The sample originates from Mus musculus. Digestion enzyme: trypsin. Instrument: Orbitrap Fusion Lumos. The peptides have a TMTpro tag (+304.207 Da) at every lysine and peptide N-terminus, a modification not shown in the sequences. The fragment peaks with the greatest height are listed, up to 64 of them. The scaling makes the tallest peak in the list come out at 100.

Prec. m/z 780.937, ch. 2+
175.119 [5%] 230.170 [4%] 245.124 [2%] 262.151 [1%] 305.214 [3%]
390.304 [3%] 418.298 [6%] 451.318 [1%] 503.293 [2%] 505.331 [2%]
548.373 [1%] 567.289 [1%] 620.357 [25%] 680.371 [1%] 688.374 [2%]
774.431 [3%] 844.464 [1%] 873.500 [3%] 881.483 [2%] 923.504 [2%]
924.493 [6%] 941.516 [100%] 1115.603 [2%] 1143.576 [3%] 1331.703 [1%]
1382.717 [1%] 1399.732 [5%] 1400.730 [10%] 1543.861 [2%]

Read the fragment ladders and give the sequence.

Since the precursor at m/z 780.937 has charge 2+, its neutral mass is 1559.859 Da.

With water plus a proton (19.018) as the starting point, the y ladder from the C-terminus reads:
y1 175.119: +156.101 = R
y2 262.151: +87.032 = S
y(n) 503.293: +241.142 = a gap, perhaps L/I + Q
y(n) 688.374: +185.081 = a gap, perhaps A + N, or G + Q
y(n) 844.464: +156.090 = a gap, perhaps R, or G + V
y(n) 941.516: +97.052 = P
y(n) 1143.576: +202.060 = a gap, perhaps A + M, or C + V, or D + S
Delta (MH+ - last y): 417.29 = L/I with the terminal +304.21

b series, read from the N-terminus, beginning at a proton (1.007):
b1 418.298: +417.291 = L/I with the terminal +304.21
b2 505.331: +87.033 = S
b3 620.357: +115.026 = D
b5 774.431: +154.074 = a gap, perhaps G + P
b6 873.500: +99.069 = V
b(n) 1115.603: +242.103 = a gap, perhaps N + Q

b 774.431 plus y 844.464 differs from the neutral mass plus two protons by 57.02 = G
b 1115.603 plus y 503.293 differs from the neutral mass plus two protons by 57.02 = G
b 1115.603 plus y 262.151 differs from the neutral mass plus two protons by 184.12 = a gap, perhaps A + L/I

That gives LSDPGV(185.081 Da)G(184.12 Da)SR; these steps do not settle the rest. Each L may be isoleucine.

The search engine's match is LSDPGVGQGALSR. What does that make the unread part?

185.081 Da is GQ, whose residues add up to 185.080.
184.12 Da is AL, whose residues add up to 184.121.
Total: 1559.859 Da calculated, 1559.859 Da from the precursor.

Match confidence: very high, 99%
Marked peaks: {"175.119": "y1", "262.151": "y2", "503.293": "y5", "688.374": "y7", "844.464": "y9", "941.516": "y10", "1143.576": "y12", "418.298": "b1", "505.331": "b2", "620.357": "b3", "774.431": "b5", "873.500": "b6", "1115.603": "b9", "245.124": "y2-NH3", "923.504": "y10-H2O", "924.493": "y10-NH3", "390.304": "a1", "305.214": "intact tag"}